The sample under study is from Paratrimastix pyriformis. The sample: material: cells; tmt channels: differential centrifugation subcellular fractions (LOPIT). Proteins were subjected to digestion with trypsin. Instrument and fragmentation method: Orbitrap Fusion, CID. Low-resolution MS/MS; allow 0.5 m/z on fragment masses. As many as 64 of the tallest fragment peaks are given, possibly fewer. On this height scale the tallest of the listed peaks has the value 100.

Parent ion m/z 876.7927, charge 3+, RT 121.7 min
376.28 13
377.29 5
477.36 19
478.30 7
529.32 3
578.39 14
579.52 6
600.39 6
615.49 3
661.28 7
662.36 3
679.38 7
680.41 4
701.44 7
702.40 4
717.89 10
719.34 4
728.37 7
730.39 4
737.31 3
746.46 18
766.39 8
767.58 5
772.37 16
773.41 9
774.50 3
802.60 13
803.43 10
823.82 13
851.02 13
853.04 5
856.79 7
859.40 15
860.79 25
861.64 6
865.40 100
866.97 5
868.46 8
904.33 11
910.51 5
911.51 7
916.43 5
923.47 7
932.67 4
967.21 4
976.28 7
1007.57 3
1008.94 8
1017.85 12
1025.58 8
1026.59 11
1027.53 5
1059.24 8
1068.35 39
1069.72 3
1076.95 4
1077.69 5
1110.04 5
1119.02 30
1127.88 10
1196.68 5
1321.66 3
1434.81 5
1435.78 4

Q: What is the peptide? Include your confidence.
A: (+229.16)-ADIATASGPC(+57.02)FLGIDSGSTTTK(+229.16) [high]

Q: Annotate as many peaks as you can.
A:
- 376.28: y1
- 477.36: y2
- 578.39: y3
- 679.38: y4
- 766.39: y5
- 910.51: y7
- 1025.58: y8
- 728.37: y12²⁺
- 529.32: b3
- 600.39: b4
- 701.44: b5
- 772.37: b6
- 859.40: b7
- 916.43: b8
- 802.60: b14²⁺
- 1007.57: y8-H2O
- 851.02: b15-H2O²⁺
- 377.29: y1 13C
- 478.30: y2 13C
- 579.52: y3 13C
- 680.41: y4 13C
- 702.40: b5 13C
- 767.58: y5 13C
- 773.41: b6 13C

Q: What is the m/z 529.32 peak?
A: At m/z 529.32: b3, corresponding to the first 3 residues (ADI), charge 1+.

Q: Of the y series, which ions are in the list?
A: y1, y2, y3, y4, y5, y7, y8 and y12.